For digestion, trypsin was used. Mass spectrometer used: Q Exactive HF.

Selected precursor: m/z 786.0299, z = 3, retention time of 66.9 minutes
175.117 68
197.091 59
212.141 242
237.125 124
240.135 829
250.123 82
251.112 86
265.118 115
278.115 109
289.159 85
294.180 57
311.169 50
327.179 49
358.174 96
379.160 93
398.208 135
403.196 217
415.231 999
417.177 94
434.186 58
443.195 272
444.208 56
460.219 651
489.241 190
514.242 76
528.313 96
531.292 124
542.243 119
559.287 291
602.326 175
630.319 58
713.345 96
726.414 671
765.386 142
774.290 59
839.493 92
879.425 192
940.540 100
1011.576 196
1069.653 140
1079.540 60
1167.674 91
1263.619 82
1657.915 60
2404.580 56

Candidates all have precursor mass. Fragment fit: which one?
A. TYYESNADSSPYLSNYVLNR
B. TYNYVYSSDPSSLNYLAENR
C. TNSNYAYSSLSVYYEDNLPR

B
Number of matched b and y ions: 3 for A, 10 for B and 2 for C.

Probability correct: 99%
Fragment matches:
175.117  y(1)+
237.125  a(2)+
265.118  b(2)+
289.159  y(2)+
379.160  b(3)+
489.241  y(4)+
602.326  y(5)+
765.386  y(6)+
879.425  y(7)+
1079.540  y(9)+
1263.619  y(11)+